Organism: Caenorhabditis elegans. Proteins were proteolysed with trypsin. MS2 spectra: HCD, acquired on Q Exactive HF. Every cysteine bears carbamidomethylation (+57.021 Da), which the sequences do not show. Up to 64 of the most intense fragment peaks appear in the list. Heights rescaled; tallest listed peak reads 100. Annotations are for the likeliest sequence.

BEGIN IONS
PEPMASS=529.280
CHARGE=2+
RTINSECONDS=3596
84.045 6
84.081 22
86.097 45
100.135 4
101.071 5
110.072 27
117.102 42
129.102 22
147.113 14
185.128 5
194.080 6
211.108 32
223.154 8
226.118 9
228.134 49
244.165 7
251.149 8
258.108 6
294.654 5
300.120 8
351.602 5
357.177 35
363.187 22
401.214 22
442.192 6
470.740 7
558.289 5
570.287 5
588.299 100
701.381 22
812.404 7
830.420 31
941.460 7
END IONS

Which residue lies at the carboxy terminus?
It is lysine (K).

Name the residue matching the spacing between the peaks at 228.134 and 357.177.
The gap equals 129.043 and corresponds to glutamate (E), which has a residue mass of 129.043.

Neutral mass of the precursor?
Result 1056.545 Da; calc: (m/z − 1.00728) × 2.

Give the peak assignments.
84.045 [E-H2O immonium]; 84.081 [K-NH3 immonium]; 86.097 [L/I immonium]; 101.071 [Q immonium]; 129.102 [y1-H2O]; 147.113 [y1]; 211.108 [b2-NH3]; 226.118 [internal PQ]; 228.134 [b2]; 258.108 [internal QE]; 294.654 [y5++]; 357.177 [b3]; 363.187 [y3]; 442.192 [internal PQSE]; 470.740 [y8-H2O++]; 570.287 [y5-H2O]; 588.299 [y5]; 701.381 [y6]; 812.404 [y7-H2O]; 830.420 [y7]; 941.460 [y8-NH3]

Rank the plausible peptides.
VQEIPQSEK
How sure: very strong

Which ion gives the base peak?
The ion observed at m/z 588.299 is y5. It represents the last 5 residues (PQSEK), charge 1+.

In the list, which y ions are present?
y1, y3, y5, y6 and y7.